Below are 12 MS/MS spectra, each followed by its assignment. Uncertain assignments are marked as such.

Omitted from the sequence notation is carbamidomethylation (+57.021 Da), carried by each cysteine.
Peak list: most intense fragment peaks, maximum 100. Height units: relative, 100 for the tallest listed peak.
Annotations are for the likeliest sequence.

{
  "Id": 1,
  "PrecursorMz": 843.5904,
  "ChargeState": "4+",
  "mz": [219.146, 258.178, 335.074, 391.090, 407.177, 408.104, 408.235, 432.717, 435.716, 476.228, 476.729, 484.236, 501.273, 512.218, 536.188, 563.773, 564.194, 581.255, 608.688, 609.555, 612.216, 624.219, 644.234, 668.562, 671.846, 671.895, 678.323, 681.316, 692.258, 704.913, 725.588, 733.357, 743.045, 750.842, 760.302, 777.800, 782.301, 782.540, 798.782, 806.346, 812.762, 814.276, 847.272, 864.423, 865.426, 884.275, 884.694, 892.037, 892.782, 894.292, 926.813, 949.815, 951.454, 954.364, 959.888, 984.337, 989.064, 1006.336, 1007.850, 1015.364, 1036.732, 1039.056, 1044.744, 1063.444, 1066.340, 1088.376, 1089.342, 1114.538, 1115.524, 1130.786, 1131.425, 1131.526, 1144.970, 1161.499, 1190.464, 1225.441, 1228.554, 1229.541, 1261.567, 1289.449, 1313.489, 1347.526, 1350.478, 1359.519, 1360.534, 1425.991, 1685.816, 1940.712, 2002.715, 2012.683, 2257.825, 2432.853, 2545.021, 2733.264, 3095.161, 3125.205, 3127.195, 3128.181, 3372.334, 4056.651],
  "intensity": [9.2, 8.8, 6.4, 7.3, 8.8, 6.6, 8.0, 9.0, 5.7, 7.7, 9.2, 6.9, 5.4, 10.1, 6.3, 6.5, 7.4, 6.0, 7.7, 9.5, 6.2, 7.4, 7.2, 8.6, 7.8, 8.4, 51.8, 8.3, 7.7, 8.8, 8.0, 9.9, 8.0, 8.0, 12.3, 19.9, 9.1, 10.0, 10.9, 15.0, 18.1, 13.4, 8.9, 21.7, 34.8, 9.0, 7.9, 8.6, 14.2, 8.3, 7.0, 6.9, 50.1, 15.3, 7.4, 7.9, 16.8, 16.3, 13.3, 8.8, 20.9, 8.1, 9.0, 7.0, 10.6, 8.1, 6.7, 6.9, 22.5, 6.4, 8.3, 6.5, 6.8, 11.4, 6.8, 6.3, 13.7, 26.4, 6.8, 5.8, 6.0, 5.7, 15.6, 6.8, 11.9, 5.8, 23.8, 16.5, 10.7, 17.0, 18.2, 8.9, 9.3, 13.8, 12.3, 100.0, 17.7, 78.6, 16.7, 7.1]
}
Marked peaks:
- y25, 3125.205
- y5, 678.323
- y8, 951.454
- y7, 864.423
- b18, 2257.825
- b16-H2O, 2012.683
- y24^3, 989.064
- y19^3, 806.346
- y10, 1228.554
- y8^2 13C, 476.729
- a2, 219.146
- y7^2, 432.717
- y2-NH3, 258.178
- b3, 407.177
- y8^2, 476.228
- b15^3, 624.219
- int(DDC), 391.090
- b15-H2O^2, 926.813
- y9, 1114.538
- int(CSC), 408.104
- b10-H2O, 1225.441
- b21-NH3^2, 1289.449
- b22^2, 1347.526
- y4-NH3, 501.273
Sequence: FVCSCADDCKTHNDCCINYSSVCQDKK
Match confidence: 90%
Formula: C133H207N41O50S6
Explained intensity: 32%
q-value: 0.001
Organism: Mus musculus
Neutral mass: 3370.332 Da

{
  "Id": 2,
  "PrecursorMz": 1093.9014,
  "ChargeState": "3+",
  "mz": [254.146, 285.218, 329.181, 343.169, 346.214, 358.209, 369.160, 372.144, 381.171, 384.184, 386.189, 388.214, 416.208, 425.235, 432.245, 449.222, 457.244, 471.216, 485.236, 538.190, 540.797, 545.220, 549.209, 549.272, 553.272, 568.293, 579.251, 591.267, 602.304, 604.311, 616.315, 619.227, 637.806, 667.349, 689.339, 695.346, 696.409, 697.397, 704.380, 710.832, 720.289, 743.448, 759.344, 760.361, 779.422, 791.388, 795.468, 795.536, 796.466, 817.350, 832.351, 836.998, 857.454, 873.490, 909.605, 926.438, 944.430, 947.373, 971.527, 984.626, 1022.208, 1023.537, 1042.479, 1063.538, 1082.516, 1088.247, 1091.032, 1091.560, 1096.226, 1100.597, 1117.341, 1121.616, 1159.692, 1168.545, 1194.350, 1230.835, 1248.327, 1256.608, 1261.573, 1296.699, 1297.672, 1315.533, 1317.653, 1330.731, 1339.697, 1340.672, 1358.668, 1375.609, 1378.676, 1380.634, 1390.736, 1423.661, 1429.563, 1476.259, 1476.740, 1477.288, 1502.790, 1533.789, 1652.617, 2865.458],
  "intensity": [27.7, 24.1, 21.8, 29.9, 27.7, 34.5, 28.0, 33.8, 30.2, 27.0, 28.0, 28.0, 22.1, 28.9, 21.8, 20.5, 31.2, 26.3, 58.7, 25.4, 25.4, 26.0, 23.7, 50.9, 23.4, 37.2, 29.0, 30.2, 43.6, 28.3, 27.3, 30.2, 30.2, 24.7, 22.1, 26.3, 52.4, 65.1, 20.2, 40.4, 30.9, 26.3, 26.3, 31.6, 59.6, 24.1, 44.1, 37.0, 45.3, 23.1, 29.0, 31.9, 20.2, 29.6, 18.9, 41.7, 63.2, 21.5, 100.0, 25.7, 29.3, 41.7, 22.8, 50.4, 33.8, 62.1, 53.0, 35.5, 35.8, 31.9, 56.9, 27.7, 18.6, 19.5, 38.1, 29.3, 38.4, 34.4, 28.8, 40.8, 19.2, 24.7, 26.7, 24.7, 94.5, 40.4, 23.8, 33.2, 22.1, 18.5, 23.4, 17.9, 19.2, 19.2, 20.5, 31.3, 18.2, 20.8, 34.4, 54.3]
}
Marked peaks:
- y23^2, 1339.697
- parent-NH3^3, 1088.247
- b5-H2O, 485.236
- y6, 696.409
- y7 13C, 796.466
- y7, 795.468
- b6, 602.304
- y19-NH3^2, 1100.597
- y15-NH3^2, 873.490
- y12-NH3, 1390.736
- b7, 689.339
- b4, 416.208
- b3, 329.181
- b9-NH3, 947.373
- y12^2, 704.380
- y26^2, 1476.259
Sequence: TNLSSVSDCVQQVVELLQEQNIVPHTTIK
Match confidence: 90%
Formula: C140H235N39O49S
Explained intensity: 19%
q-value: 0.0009
Neutral mass: 3278.682 Da

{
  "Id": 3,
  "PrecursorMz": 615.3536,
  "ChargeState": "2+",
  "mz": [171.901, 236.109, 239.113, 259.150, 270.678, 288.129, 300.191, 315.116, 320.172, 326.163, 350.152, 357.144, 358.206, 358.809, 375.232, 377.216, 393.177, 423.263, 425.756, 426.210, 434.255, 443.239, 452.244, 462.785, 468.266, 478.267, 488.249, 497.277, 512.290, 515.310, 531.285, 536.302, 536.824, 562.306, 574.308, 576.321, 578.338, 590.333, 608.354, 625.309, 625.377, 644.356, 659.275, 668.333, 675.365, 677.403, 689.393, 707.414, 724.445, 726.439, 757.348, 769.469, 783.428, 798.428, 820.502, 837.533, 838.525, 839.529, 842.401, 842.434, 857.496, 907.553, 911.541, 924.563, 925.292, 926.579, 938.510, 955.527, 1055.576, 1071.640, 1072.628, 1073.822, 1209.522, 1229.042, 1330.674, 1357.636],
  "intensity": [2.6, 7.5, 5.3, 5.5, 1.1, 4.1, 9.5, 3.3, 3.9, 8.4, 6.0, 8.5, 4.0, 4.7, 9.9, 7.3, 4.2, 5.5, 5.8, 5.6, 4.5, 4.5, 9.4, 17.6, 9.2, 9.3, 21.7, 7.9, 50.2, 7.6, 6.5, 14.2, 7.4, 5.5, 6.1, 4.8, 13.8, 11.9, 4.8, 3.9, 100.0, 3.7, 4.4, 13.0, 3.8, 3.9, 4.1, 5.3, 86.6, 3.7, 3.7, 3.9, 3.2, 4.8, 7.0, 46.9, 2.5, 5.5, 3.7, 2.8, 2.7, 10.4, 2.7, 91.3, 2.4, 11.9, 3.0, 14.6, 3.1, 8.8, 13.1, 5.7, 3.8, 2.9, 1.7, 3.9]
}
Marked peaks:
- y5, 625.377
- y8, 924.563
- y6, 724.445
- y4, 512.290
- y7, 837.533
- b5-H2O, 488.249
- y8^2, 462.785
- y10-NH3^2, 578.338
- y3, 375.232
- int(SLV), 300.191
- y9, 1071.640
- y7-NH3, 820.502
- int(HT), 239.113
- y6-NH3, 707.414
- y5-NH3, 608.354
- b4, 393.177
- b3-H2O, 288.129
- y3-NH3, 358.206
- b10, 1055.576
- b9-H2O, 938.510
Sequence: GTFSLVIHTVR
Match confidence: 99%
Formula: C56H92N16O15
Explained intensity: 60%
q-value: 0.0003
Organism: Mus musculus
Neutral mass: 1228.693 Da

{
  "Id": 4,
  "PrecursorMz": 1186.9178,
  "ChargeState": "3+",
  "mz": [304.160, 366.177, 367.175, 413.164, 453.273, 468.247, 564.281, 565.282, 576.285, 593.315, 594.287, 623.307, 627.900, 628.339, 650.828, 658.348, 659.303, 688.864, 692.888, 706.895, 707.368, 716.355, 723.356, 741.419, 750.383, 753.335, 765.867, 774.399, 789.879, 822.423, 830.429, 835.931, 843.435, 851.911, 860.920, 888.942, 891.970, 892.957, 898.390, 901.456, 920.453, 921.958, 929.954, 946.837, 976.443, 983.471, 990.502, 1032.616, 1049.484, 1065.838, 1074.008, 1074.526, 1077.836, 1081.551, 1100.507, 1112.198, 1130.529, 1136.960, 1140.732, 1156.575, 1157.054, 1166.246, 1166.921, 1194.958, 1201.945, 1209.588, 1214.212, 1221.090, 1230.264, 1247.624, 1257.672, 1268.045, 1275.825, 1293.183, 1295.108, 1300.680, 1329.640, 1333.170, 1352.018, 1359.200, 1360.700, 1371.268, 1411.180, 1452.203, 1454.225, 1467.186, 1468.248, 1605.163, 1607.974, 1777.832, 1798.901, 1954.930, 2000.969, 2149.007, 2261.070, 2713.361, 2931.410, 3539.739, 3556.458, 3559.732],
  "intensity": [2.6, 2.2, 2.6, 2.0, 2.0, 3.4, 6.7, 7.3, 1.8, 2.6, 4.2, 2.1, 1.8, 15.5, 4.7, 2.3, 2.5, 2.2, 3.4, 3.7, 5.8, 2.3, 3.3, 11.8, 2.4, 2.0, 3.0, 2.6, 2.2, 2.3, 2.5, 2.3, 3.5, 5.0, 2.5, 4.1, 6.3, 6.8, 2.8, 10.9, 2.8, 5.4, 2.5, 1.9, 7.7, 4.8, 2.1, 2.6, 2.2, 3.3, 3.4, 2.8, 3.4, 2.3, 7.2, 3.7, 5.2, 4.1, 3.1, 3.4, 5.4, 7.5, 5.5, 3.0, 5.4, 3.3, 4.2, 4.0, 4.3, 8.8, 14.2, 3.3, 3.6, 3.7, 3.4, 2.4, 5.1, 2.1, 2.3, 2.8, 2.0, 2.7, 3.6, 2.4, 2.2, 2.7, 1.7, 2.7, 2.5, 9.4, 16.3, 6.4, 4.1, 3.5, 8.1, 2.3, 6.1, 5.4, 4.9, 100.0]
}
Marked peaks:
- y5, 628.339
- y6, 741.419
- y7, 901.456
- y10, 1247.624
- b9, 976.443
- b5, 564.281
- y15^2, 891.970
- b26, 2931.410
- y19^2, 1130.529
- b24^2, 1329.640
- y14^2, 843.435
- y18^2, 1074.008
- b21^2, 1156.575
- y16^2, 920.453
- y2, 304.160
- b3, 366.177
- int(PGEEPL), 623.307
- y11, 1360.700
- int(PGEE), 413.164
- int(EPLI), 453.273
Sequence: DHLPTPGEEPLILM(+15.99)CGPPPMIQFACLPNLER
Match confidence: 70%
Other possibilities: DHLPTPGEEPLILMCGPPPM(+15.99)IQFACLPNLER (confidence 20%)
Organism: Mus musculus
Neutral mass: 3557.732 Da

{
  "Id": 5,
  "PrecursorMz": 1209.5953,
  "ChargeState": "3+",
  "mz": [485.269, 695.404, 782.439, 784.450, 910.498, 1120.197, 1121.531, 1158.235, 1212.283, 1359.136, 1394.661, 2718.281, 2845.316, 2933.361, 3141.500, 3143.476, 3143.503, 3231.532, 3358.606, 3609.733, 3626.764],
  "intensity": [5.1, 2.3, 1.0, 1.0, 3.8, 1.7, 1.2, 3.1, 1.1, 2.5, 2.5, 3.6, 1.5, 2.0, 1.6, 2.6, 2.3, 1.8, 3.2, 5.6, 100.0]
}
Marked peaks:
- parent, 3626.764
- b5, 485.269
- b10, 910.498
- y25^2, 1394.661
- y24^2, 1359.136
- b7, 695.404
- y26, 2845.316
- b8, 782.439
Sequence: GVIQSPISGAPTCQLQDAVEDHVLVFDMATGNTR
Match confidence: 60%
Neutral mass: 3625.764 Da

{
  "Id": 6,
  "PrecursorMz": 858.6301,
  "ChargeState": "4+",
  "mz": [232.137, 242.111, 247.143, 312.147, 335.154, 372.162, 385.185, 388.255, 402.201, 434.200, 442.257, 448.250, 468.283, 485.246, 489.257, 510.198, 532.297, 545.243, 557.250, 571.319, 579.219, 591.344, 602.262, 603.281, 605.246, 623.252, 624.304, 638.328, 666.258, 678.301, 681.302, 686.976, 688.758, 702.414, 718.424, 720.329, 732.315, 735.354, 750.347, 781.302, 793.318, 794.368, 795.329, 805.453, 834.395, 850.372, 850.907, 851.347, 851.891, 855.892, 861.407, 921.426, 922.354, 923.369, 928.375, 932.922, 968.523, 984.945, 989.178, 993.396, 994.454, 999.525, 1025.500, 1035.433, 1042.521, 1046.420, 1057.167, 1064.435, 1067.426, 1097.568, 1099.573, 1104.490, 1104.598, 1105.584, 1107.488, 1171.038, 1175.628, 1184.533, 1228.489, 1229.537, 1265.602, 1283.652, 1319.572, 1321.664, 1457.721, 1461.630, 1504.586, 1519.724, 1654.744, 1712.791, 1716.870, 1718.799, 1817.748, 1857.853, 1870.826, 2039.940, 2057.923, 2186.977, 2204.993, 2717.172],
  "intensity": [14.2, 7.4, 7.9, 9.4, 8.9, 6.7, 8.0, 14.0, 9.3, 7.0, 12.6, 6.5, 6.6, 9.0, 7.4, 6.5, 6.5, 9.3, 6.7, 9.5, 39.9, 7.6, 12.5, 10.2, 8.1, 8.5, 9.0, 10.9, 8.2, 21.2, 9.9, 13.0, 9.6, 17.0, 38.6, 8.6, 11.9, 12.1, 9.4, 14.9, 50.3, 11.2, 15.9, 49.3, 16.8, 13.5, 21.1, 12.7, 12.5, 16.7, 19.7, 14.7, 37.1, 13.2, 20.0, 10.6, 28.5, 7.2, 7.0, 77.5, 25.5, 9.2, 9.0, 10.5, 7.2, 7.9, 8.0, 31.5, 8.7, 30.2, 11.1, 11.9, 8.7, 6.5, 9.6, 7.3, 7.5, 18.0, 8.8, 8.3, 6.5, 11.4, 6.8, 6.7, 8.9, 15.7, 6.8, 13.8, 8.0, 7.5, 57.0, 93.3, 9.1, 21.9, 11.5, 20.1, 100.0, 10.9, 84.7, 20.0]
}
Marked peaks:
- b18, 2057.923
- b19, 2204.993
- y8, 993.396
- y6, 793.318
- y4, 579.219
- y7, 922.354
- y9, 1064.435
- b16, 1857.853
- b20^2, 1184.533
- b15^2, 855.892
- b7, 850.372
- b19-H2O, 2186.977
- b4, 485.246
- y2, 335.154
- y10-H2O^2, 605.246
- y9-H2O, 1046.420
- b17-H2O^2, 984.945
Sequence: VTFHSDYSNEKPFTGFEAFYAAEDVDECR
Match confidence: 90%
Formula: C153H211N37O52S
Explained intensity: 32%
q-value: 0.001
Organism: Mus musculus
Neutral mass: 3430.491 Da

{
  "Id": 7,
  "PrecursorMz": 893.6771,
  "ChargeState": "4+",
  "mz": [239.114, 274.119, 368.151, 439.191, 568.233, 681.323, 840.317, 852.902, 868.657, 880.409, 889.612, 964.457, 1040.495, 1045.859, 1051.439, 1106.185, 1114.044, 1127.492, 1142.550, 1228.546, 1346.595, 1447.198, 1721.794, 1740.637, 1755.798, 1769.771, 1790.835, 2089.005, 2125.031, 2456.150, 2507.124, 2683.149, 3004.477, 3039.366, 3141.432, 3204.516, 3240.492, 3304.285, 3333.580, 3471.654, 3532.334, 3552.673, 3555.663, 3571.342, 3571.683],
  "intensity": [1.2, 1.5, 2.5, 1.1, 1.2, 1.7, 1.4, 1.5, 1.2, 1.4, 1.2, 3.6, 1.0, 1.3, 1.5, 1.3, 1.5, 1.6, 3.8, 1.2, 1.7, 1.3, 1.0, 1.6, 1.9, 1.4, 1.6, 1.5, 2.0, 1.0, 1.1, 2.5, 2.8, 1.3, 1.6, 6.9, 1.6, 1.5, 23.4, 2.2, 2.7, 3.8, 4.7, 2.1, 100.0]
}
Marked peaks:
- parent, 3571.683
- y29, 3333.580
- y28, 3204.516
- b30^3, 1142.550
- y25^3, 964.457
- y26, 3004.477
- b3, 368.151
- y18, 2125.031
- b6, 681.323
- b12, 1346.595
- b26, 3039.366
- b2, 239.114
- b5, 568.233
- b4, 439.191
Sequence: THEAEIVEGENHTYCIRFVPAEMGMHTVSVK
Match confidence: 90%
Formula: C154H239N43O49S3
Explained intensity: 74%
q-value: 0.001
Organism: Mus musculus
Neutral mass: 3570.679 Da

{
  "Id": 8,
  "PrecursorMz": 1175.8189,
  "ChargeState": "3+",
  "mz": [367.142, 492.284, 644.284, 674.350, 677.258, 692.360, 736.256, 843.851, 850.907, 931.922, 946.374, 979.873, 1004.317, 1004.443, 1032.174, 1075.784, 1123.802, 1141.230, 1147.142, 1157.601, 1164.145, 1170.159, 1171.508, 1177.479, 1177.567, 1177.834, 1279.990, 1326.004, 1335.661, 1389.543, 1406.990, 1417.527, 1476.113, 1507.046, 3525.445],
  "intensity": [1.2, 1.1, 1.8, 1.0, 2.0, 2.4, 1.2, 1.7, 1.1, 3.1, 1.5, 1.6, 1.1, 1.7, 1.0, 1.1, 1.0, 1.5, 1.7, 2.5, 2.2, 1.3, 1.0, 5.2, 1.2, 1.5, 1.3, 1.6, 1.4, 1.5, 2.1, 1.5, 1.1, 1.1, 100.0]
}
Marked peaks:
- parent, 3525.445
- b7, 692.360
- y11^2, 644.284
- y24^2, 1417.527
- parent-NH3^3, 1170.159
- b7-H2O, 674.350
Sequence: TGSGLYLGQCELCECNGHSDLCHPETGACSR
Match confidence: 60%
Neutral mass: 3524.435 Da

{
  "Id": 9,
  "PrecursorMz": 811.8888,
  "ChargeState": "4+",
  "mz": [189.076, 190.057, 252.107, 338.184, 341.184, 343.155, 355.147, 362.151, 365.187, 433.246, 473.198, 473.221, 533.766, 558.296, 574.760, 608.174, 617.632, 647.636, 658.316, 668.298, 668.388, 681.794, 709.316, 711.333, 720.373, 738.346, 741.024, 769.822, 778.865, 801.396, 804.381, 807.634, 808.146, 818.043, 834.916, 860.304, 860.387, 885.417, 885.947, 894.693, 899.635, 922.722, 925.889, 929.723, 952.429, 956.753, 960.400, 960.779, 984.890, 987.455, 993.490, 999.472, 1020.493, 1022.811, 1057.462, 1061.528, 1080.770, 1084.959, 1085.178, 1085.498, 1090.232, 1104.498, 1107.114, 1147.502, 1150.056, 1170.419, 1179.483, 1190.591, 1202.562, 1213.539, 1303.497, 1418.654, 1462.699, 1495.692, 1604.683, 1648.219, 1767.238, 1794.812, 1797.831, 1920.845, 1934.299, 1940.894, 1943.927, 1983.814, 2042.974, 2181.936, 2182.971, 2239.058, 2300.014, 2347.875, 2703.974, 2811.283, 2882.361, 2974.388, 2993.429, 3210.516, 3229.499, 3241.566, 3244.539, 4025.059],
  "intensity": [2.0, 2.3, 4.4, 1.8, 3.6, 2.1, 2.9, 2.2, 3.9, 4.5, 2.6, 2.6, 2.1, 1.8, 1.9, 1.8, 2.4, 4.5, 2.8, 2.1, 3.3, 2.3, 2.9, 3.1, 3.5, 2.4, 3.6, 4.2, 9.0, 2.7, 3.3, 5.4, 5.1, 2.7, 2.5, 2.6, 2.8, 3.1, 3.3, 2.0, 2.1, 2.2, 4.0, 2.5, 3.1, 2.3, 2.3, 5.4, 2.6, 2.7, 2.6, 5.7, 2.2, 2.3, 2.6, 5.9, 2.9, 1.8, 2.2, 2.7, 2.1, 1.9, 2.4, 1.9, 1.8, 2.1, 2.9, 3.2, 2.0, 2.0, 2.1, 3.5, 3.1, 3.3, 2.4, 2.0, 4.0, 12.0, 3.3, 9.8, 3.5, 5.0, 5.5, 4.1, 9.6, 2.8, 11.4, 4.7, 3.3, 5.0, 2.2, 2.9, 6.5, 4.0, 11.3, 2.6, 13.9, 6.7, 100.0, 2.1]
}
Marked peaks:
- y26, 2993.429
- y18, 2042.974
- y10, 1061.528
- parent-NH3^4, 807.634
- y25^3, 960.779
- b16, 1940.894
- b16^3, 647.636
- y4, 433.246
- b2, 252.107
- b3, 365.187
- y13, 1418.654
- y11, 1190.591
- y16^2, 885.417
- y15^2, 834.916
- b12^2, 738.346
- b11^2, 681.794
- b10, 1202.562
Sequence: NHLGSYECKLCLTLHNNEGSYLAHTQGK
Match confidence: 90%
Formula: C138H214N42O45S2
Explained intensity: 17%
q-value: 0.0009
Organism: Mus musculus
Neutral mass: 3243.526 Da

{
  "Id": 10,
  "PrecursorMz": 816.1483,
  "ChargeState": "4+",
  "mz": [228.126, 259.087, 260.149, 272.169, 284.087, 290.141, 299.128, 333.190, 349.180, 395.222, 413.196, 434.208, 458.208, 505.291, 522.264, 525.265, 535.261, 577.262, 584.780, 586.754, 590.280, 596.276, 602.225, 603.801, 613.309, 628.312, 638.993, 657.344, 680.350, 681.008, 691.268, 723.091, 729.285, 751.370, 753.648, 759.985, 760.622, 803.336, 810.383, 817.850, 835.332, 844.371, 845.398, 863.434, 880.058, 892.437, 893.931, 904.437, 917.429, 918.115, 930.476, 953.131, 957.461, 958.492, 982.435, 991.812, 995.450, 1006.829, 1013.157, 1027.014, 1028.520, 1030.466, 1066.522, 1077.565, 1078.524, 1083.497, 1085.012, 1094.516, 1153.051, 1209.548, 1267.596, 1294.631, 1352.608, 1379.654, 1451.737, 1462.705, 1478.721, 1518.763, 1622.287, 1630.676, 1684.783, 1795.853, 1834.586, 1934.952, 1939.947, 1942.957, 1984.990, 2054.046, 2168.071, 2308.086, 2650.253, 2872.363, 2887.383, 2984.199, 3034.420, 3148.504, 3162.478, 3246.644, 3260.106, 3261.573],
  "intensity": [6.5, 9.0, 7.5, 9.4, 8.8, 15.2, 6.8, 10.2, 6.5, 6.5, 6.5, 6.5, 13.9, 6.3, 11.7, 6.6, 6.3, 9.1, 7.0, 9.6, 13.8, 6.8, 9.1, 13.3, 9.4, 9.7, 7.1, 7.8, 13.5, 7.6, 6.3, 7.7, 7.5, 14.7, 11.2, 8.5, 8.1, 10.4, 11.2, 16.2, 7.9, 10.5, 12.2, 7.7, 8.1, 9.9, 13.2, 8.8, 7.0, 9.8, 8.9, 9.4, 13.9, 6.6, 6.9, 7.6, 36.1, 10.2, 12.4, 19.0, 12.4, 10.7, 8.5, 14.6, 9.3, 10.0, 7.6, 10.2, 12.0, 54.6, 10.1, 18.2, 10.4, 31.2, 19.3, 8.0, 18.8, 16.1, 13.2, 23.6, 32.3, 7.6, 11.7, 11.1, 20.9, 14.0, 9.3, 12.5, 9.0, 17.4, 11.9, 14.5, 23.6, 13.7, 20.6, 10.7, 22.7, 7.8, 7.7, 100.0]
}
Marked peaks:
- parent, 3261.573
- b10, 1209.548
- y8, 995.450
- y14, 1684.783
- b12, 1379.654
- y25, 2887.383
- y27, 3162.478
- y17, 1939.947
- y26, 3034.420
- y18^2, 1027.014
- b13, 1478.721
- y2, 290.141
- y6, 751.370
- b8, 957.461
- y5, 680.350
- y20^2, 1153.051
- b7, 844.371
- y11, 1352.608
- int(FGK), 333.190
- b9, 1094.516
- y15^2, 892.437
- y16^3, 628.312
- b5, 613.309
- b25^3, 953.131
- y19, 2168.071
- a9, 1066.522
- y12-H2O, 1462.705
- y24^3, 917.429
- b5-NH3, 596.276
- int(QFH), 413.196
Sequence: VQFHTCAIHDLGVVFGKEDLDEAFKDDR
Match confidence: 99%
Formula: C144H217N39O46S
Explained intensity: 44%
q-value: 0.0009
Organism: Mus musculus
Neutral mass: 3260.564 Da

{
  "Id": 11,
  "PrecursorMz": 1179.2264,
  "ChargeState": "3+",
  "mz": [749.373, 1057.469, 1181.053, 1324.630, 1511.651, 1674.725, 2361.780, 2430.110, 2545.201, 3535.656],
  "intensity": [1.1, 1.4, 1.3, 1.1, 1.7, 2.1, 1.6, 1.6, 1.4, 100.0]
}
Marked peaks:
- parent, 3535.656
- b17^2, 1057.469
- y7, 749.373
Sequence: DHSPCWKDKCPVYPTELVFALDQSSGITER
Match confidence: 60%
Neutral mass: 3534.657 Da

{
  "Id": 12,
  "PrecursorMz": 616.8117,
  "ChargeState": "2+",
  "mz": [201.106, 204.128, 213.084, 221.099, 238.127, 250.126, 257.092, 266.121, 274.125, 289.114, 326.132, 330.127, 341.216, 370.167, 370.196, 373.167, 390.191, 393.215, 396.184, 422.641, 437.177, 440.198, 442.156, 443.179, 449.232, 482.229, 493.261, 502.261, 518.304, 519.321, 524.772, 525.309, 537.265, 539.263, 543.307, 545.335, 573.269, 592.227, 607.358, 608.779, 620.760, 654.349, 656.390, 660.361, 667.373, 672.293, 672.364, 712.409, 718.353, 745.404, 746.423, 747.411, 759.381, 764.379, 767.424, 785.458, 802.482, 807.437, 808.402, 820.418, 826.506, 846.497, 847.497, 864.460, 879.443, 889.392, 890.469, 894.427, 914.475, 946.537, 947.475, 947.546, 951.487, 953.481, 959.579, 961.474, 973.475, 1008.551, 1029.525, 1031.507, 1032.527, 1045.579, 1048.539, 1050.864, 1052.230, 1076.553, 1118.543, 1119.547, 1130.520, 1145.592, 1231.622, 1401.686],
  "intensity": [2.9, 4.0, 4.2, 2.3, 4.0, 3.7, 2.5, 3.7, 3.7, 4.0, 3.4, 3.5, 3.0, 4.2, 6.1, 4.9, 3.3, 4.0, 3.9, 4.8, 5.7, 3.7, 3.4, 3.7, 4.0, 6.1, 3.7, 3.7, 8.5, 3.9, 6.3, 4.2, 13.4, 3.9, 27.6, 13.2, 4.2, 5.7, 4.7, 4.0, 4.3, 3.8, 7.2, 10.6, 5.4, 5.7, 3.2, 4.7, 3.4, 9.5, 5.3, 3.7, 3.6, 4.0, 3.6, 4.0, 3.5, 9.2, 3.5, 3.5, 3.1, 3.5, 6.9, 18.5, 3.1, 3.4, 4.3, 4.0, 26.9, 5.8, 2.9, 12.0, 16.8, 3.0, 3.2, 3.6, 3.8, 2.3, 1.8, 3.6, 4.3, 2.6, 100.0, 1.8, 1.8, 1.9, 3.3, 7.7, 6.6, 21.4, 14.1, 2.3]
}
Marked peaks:
- y10, 1048.539
- y11, 1145.592
- y8, 864.460
- y9, 951.487
- y5, 545.335
- y6, 660.361
- y7, 807.437
- y10^2, 524.772
- b6, 573.269
- y10-NH3, 1031.507
Sequence: SPPSGFDSVIAR
Match confidence: 99%
Formula: C54H85N15O18
Explained intensity: 33%
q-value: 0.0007
Organism: Mus musculus
Neutral mass: 1231.609 Da

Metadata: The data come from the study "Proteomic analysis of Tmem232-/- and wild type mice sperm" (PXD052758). Organism(s): Mus musculus. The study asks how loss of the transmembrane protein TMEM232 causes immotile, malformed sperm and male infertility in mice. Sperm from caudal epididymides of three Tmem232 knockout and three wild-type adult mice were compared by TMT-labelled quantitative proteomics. The enzyme used for digestion was trypsin. Mass spectrometer used: timsTOF Pro. Fragment m/z values are singly charged equivalents where a charge could be assigned, and as recorded otherwise.